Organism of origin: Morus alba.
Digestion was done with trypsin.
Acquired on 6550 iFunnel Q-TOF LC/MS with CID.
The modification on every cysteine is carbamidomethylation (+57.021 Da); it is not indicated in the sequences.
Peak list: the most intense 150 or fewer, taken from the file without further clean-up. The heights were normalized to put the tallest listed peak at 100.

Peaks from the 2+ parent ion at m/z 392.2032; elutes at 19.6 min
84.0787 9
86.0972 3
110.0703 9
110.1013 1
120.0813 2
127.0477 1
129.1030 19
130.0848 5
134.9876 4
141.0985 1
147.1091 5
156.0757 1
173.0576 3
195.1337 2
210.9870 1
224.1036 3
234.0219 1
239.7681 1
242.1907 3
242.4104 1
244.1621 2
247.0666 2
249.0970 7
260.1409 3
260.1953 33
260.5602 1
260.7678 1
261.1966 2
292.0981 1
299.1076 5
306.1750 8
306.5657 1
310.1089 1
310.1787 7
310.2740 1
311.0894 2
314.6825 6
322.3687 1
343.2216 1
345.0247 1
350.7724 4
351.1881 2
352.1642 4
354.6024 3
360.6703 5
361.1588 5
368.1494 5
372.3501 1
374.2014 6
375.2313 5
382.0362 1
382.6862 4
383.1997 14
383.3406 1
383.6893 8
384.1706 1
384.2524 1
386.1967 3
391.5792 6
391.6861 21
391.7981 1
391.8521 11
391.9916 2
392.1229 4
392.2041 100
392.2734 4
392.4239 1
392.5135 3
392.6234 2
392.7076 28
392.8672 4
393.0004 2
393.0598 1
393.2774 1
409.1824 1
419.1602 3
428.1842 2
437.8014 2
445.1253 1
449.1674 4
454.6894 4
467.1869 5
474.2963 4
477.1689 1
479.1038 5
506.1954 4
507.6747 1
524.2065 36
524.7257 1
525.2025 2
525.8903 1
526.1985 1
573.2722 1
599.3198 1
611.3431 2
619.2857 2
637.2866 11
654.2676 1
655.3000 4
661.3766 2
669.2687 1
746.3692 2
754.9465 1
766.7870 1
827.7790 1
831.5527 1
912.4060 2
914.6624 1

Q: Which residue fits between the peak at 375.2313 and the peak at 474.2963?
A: Difference 99.0650, in line with valine (V) (residue mass 99.0684).

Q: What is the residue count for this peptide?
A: 7 residues in total.

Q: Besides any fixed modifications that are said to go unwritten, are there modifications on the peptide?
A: No, none to report.

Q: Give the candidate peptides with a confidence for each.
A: GDHVDIK, probability 95%

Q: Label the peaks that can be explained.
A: 86.0972 (imm L/I), 110.0703 (imm H), 129.1030 (y1-H2O), 130.0848 (y1-NH3), 147.1091 (y1), 173.0576 (b2), 260.1953 (y2), 261.1966 (y2 isotope), 292.0981 (b3-H2O), 306.1750 (y5++), 310.1089 (b3), 375.2313 (y3), 383.1997 (p-H2O++), 383.6893 (p-NH3++), 392.2041 (p++), 409.1824 (b4), 467.1869 (internal DHVD), 474.2963 (y4), 506.1954 (b5-H2O), 524.2065 (b5), 611.3431 (y5), 619.2857 (b6-H2O), 637.2866 (b6)

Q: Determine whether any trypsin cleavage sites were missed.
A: Zero missed sites.

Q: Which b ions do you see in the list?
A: b2, b3, b4, b5 and b6.

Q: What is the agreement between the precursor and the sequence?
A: Using the theoretical m/z of 392.2034, one obtains an error of -0.5 ppm.